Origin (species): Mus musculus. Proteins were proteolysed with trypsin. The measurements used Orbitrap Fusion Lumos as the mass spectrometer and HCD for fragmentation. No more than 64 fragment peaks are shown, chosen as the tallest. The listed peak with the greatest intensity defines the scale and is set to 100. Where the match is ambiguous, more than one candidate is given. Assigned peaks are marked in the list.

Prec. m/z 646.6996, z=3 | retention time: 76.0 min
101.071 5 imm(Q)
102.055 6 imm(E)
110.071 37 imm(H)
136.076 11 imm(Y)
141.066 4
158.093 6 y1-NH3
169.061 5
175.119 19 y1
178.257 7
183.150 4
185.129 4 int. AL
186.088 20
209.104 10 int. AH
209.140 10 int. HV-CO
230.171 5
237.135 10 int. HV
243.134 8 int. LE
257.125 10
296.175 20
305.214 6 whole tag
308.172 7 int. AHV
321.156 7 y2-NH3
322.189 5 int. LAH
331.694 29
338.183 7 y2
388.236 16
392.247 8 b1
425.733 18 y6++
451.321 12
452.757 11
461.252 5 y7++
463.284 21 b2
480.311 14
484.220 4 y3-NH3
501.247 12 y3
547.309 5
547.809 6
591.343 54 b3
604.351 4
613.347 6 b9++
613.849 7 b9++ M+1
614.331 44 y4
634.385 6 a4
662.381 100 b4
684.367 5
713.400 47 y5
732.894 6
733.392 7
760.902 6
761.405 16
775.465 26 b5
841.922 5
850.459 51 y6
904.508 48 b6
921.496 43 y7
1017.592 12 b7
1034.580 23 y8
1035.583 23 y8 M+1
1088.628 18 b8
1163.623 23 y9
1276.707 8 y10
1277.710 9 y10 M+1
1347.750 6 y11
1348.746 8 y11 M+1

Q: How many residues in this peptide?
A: Peptide length = 14 residues.

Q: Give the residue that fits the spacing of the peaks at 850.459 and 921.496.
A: Observed difference: 71.037. Matching residue: alanine (A). Residue mass: 71.037.

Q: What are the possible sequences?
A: (+304.21)-SAQALELAHVLYYR
Chance of being right: 0.99
Alternative assignments: nothing close

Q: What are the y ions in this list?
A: y1, y2, y3, y4, y5, y6, y7, y8, y9, y10 and y11.

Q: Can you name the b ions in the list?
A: b1, b2, b3, b4, b5, b6, b7, b8 and b9.

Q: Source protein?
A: Transmembrane protein 143 (Tmem143, Q8VD26), residues 329 to 342.